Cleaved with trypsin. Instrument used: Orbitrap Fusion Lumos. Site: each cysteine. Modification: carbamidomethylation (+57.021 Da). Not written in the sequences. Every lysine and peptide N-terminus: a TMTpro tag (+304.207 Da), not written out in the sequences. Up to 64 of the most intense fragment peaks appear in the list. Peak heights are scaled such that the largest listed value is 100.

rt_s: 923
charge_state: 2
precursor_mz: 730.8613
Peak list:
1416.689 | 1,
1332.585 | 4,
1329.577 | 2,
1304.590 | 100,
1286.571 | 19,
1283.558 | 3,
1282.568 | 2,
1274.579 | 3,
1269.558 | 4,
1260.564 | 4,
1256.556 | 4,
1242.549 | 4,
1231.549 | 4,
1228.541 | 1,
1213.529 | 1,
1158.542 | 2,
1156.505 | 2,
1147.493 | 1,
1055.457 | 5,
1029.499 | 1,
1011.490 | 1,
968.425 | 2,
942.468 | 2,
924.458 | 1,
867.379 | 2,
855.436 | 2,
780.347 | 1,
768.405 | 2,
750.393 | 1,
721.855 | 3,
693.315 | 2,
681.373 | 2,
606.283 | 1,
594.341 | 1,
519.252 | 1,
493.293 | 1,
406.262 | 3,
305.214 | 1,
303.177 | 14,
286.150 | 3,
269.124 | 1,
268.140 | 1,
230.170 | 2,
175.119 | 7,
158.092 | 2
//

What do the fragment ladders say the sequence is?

The precursor, m/z 730.8613 with charge state 2+, has neutral mass 1459.708 Da.

y ions: C-terminus first, starting mass water plus a proton (19.018):
y1 175.119: +156.101 = R
y2 303.177: +128.058 = Q
y4 519.252: +216.075 = a gap that fits D + T, or E + S (order open)
y5 606.283: +87.031 = S
y6 693.315: +87.032 = S
y7 780.347: +87.032 = S
y8 867.379: +87.032 = S
y9 968.425: +101.046 = T
y10 1055.457: +87.032 = S
Last y ion to whole peptide (MH+): 405.26 = T with the terminal +304.21

b ladder as read from the N-terminus, with a proton (1.007) as the base:
b1 406.262: +405.255 = T with the terminal +304.21
b2 493.293: +87.031 = S
b3 594.341: +101.048 = T
b4 681.373: +87.032 = S
b5 768.405: +87.032 = S
b6 855.436: +87.031 = S
b7 942.468: +87.032 = S
b8 1029.499: +87.031 = S
b9 1158.542: +129.043 = E
MH+ - H2O - last b ion: 284.16 = a gap that fits Q + R (order open)

The matching sequence is TSTSSSSSEQR, which has a calculated mass of 1459.708 Da.

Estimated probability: 99%
Peak annotations:
| m/z | ion |
|---|---|
| 158.092 | y1-NH3 |
| 175.119 | y1 |
| 286.150 | y2-NH3 |
| 303.177 | y2 |
| 305.214 | intact tag |
| 406.262 | b1 |
| 493.293 | b2 |
| 519.252 | y4 |
| 594.341 | b3 |
| 606.283 | y5 |
| 681.373 | b4 |
| 693.315 | y6 |
| 721.855 | prec-H2O++ |
| 750.393 | b5-H2O |
| 768.405 | b5 |
| 780.347 | y7 |
| 855.436 | b6 |
| 867.379 | y8 |
| 924.458 | b7-H2O |
| 942.468 | b7 |
| 968.425 | y9 |
| 1011.490 | b8-H2O |
| 1029.499 | b8 |
| 1055.457 | y10 |
| 1158.542 | b9 |